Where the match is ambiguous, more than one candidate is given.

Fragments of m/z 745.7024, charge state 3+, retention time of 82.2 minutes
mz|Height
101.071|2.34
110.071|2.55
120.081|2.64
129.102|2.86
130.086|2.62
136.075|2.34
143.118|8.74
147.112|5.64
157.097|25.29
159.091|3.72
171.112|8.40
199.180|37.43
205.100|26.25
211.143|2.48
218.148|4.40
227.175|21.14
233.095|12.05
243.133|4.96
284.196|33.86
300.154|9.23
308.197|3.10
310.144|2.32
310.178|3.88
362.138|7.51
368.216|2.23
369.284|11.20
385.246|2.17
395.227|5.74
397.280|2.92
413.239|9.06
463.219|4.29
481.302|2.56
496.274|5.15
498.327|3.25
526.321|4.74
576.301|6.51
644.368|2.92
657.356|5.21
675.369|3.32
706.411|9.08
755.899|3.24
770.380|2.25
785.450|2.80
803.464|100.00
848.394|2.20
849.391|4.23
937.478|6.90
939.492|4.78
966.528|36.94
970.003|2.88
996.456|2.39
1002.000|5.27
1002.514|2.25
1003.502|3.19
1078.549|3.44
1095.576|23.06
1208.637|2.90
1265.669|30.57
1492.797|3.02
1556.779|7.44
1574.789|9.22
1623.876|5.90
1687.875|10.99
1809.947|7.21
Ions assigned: 147.112 y1 +K, 218.148 y2 +A, 939.492 y8, 1574.789 y13, 1687.875 y14 +I, 937.478 y15^2+ +W, 1002.000 y16^2+ +E, 233.095 b2 +TM, 362.138 b3 +E, 129.102 y1-H2O, 130.086 y1-NH3, 1556.779 y13-H2O, 1623.876 y14-CH4SO, 1809.947 y15-CH4SO, 970.003 y16-CH4SO^2+, 205.100 a2, 101.071 imm. Q, 110.071 imm. H, 120.081 imm. F, 159.091 imm. W
Sequence: TMEWIEQQHLNSFLM[+15.9949]IAK
Match confidence: probable
Formula: C100H155N25O29S2
Share of listed intensity explained: 22%
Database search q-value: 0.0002
Source protein: Cytosol aminopeptidase (S-Lap3, Q961W5)
Organism: Drosophila melanogaster
Order taken from the database: T1-M2, E6-L10, N11-I16
Likely also present: LLGLEYPPLSVYK, charge 2, m/z 746.42; its peaks: 227.175 b2, 284.196 b3, 397.280 b4, 496.274 y4, 526.321 b5, 706.411 y6, 803.464 y7, 966.528 y8, 1265.669 y11

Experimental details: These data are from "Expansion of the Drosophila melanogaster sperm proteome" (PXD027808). The material is from Drosophila melanogaster. Proteomic analysis of sperm isolated from seminal vesicles of Drosophila melanogaster males to expand the sperm proteome. Sperm came from 7-day-old virgin and mated males, about 300 males pooled per replicate, with two biological replicates per condition planned. Sample conditions: strain: w1118; material: sperm from seminal vesicles; time: 7 days old; medium: cornmeal medium. The protease used was trypsin. Mass spectrometer: Q Exactive.